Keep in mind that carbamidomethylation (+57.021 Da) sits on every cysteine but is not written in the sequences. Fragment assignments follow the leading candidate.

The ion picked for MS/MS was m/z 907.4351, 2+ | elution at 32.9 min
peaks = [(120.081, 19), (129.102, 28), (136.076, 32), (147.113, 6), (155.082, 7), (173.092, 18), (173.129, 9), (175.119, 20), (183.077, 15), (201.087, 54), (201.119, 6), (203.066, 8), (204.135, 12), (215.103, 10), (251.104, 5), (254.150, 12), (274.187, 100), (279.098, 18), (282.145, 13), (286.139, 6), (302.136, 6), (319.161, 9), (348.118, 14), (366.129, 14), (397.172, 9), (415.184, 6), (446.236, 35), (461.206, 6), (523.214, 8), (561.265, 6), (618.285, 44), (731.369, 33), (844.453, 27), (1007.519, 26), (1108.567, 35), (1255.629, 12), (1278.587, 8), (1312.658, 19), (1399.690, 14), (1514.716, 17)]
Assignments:
- F immonium, 120.08
- Y immonium, 136.08
- a2, 173.09
- y1, 175.12
- b2-H2O, 183.08
- b2, 201.09
- int. DS, 203.07
- int. VD, 215.10
- y2, 274.19
- b3-H2O, 282.15
- int. AVD, 286.14
- int. VDS, 302.14
- b4-H2O, 397.17
- b4, 415.18
- y4, 446.24
- y5, 561.27
- y6, 618.29
- y7, 731.37
- y8, 844.45
- y9, 1007.52
- y10, 1108.57
- y11, 1255.63
- y12, 1312.66
- y13, 1399.69
- y14, 1514.72
Putative peptide: EAVDSGFTYLLGDGDVR
Confidence: near certain, 99%
Mods: none; Theoretical neutral mass: 1812.8530 Da; Error: +1.5 ppm; Cleavages seen: 14 of 16; Precursor neutral mass: 1812.856 Da

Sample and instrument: enzyme=trypsin. The spectra were recorded on Q Exactive.